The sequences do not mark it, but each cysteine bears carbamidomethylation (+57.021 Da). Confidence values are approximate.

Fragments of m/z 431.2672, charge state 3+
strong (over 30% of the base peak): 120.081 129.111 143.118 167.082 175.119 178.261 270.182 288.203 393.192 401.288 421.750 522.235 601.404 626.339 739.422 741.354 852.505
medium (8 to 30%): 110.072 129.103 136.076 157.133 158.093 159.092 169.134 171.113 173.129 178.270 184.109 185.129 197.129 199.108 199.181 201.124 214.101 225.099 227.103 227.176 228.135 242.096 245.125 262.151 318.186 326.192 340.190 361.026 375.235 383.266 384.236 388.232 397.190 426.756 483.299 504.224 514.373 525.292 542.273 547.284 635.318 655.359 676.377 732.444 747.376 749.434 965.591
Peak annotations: 175.119 [y1 +R], 388.232 [y3 +NV], 525.292 [y4 +H], 626.339 [y5 +T], 739.422 [y6 +I], 852.505 [y7 +L], 426.756 [y7(2+)], 965.591 [y8 +I], 483.299 [y8(2+)], 171.113 [b2 +GL], 228.135 [b3 +G], 158.093 [y1-NH3], 143.118 [a2], 270.182 [internal-LGV], 383.266 [internal-LGVI], 110.072 [immonium H]
Peptide call: GLGVILITHNVR
Estimated confidence: very high
Runners-up: none
PTMs: none
Molecular formula: C58H102N18O15
Theoretical neutral mass: 1290.7772 Da
Precursor error: +2.0 ppm
Share of listed intensity explained: 29%
Measured neutral mass: 1290.780 Da
Residues the ladder does not order: G1-L2, N10-V11

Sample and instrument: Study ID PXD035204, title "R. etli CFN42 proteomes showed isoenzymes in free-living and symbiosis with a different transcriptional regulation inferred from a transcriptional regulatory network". The biological material was derived from Rhizobium etli CFN 42. Cells lysed in urea/CHAPS, reduced, alkylated with IAA, ethanol-precipitated, lysines chemically acetylated, trypsin-digested, SDC removed; nano-LC-MS/MS on Orbitrap, MaxQuant label-free identification. Conditions of this sample: strain: CFN42; material: free-living cells; setting: free-living culture; time: 6 h growth; medium: minimal medium with ammonium chloride and succinate. The protein sample was treated with trypsin for digestion. The fragmentation method was HCD, and the measurements were made on LTQ.